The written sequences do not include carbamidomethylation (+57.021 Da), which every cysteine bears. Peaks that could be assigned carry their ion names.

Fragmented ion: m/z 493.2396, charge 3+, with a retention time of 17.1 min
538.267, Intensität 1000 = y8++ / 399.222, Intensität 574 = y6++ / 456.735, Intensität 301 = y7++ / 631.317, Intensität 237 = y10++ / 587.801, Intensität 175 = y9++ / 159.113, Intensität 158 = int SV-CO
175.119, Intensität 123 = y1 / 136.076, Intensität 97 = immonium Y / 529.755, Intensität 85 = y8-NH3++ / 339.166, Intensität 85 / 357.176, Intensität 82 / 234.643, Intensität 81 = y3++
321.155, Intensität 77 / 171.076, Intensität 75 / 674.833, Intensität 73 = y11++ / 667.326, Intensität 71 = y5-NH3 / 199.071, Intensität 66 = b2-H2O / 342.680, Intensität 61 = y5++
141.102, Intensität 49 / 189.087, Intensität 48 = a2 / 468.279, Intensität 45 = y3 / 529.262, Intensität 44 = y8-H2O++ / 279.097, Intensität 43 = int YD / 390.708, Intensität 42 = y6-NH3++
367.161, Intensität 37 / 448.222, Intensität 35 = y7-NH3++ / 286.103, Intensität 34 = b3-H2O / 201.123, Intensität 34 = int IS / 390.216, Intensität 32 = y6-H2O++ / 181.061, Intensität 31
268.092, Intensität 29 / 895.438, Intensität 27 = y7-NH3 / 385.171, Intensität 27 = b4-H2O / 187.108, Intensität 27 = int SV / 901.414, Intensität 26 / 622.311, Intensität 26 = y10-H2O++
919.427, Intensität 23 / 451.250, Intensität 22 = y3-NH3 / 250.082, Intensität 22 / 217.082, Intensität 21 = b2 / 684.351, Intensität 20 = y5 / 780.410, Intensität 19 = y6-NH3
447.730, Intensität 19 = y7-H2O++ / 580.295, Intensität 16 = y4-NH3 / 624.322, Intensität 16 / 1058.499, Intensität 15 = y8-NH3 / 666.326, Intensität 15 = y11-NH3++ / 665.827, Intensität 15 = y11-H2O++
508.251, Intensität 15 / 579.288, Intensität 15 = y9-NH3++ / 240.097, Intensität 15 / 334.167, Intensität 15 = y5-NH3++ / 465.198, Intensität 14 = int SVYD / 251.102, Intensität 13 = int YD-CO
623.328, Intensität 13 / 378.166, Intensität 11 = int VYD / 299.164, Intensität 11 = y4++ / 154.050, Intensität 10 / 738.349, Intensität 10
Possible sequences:
1. ESSVYDISEHRR: very high
Mods: none
Error: +0.8 ppm
Cleavages seen: 10 of 11
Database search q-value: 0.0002
Species: Mus musculus
Neutral mass: 1476.697 Da
Order not shown by the fragments: H10-R11

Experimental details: Taxon: Mus musculus. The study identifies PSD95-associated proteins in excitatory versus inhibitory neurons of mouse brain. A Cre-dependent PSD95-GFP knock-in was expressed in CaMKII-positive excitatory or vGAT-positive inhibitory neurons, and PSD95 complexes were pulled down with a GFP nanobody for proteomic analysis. The sample: genotype: PSD95-GFP knock-in, Cre in vGAT inhibitory neurons; neuron type: inhibitory; extract: GFP nanobody pull-down of PSD95 complexes. The proteins had been digested by trypsin. For these measurements the instrument was LTQ and fragmentation was done by HCD.